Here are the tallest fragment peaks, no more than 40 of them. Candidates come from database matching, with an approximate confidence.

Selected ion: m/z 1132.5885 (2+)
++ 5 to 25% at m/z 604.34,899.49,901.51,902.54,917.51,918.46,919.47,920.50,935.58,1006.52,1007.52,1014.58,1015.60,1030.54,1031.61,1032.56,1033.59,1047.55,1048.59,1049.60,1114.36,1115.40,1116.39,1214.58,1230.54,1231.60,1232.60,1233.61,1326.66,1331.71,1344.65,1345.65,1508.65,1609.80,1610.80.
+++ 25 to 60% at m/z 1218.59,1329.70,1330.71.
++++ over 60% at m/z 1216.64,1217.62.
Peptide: unassigned

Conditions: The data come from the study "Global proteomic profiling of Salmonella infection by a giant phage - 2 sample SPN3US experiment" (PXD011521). The study profiles the proteome of Salmonella enterica serovar Typhimurium cells infected with the giant phage SPN3US. It compares them with an uninfected culture at 20 minutes post infection. Each sample's gel lane was cut into six slices that were analysed separately. Cells pelleted and boiled in SDS buffer; SDS-PAGE with six gel slices per lane; TCEP reduction, iodoacetamide alkylation, trypsin digestion; label-free HPLC-ESI-MS/MS on an LTQ Orbitrap Velos Pro. The peptides result from digestion with trypsin. These spectra were measured on LTQ Orbitrap Velos. MS2 resolution: low (0.5 m/z tolerance).